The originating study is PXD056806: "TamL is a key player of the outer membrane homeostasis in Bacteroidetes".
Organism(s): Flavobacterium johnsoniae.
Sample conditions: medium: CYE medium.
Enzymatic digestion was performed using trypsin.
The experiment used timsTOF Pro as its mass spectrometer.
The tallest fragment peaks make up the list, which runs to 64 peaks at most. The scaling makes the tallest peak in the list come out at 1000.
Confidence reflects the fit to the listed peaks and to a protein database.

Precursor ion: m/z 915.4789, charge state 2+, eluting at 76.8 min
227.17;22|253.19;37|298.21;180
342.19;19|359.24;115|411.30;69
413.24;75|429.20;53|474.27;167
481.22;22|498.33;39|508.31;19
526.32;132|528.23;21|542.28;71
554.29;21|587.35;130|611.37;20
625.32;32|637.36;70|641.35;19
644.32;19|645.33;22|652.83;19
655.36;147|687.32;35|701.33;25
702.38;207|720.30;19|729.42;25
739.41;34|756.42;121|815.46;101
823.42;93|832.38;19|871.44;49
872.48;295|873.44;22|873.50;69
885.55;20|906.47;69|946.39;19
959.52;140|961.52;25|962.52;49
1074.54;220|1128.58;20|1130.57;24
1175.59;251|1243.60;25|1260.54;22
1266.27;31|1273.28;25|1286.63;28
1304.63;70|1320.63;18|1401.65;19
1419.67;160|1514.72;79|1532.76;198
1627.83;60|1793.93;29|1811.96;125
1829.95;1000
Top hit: LAILDETDSGLDIDALR (0.99)
Modifications: none; Elemental formula: C78H132N20O30; Precursor mass error: +0.8 ppm; Explained intensity: 82%; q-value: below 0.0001; Order taken from the database: L1-A2, A15-R17
Peaks accounted for: 298.21 (b3) | 359.24 (y3) | 411.30 (b4) | 413.24 (internal AILD) | 474.27 (y4) | 498.33 (a5) | 508.31 (b5-H2O) | 526.32 (b5) | 587.35 (y5) | 637.36 (b6-H2O) | 644.32 (y12-NH3^2+) | 652.83 (y12^2+) | 655.36 (b6) | 701.33 (y13-H2O^2+) | 702.38 (y6) | 756.42 (b7) | 815.46 (y7) | 823.42 (y15^2+) | 871.44 (b8) | 872.48 (y8) | 906.47 (prec-H2O^2+) | 959.52 (y9) | 1074.54 (y10) | 1128.58 (b11) | 1175.59 (y11) | 1243.60 (b12) | 1286.63 (y12-H2O) | 1304.63 (y12) | 1401.65 (y13-H2O) | 1419.67 (y13) | 1514.72 (y14-H2O) | 1532.76 (y14) | 1627.83 (y15-H2O) | 1829.95 (prec)